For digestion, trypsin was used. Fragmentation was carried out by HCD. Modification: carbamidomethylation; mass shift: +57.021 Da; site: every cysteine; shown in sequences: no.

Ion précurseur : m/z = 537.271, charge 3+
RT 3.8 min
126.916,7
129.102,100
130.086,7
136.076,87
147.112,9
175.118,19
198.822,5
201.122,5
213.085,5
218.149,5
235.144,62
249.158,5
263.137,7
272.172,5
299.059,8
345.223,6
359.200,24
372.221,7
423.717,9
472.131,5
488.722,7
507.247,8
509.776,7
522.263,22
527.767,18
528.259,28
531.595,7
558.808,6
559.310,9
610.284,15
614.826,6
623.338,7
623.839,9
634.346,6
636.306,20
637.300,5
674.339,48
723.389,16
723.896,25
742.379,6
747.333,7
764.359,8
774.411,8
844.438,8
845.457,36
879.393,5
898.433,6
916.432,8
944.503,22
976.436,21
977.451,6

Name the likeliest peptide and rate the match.
YVKKDPDQNYSPR
Match probability: 0.99

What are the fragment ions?
  136.08 Imm-Y
  175.12 y1
  213.09 int DP
  235.14 a2
  263.14 b2
  272.17 y2
  359.20 y3
  372.22 int KKD
  423.72 b7^2+
  488.72 y8^2+
  522.26 y4
  531.60 parent-17^3+
  610.28 y10^2+
  634.35 b5
  636.31 y5
  674.34 y11^2+
  747.33 y6-17
  764.36 y6
  879.39 y7
  976.44 y8

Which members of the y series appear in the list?
y1, y2, y3, y4, y5, y6, y7, y8, y10 and y11.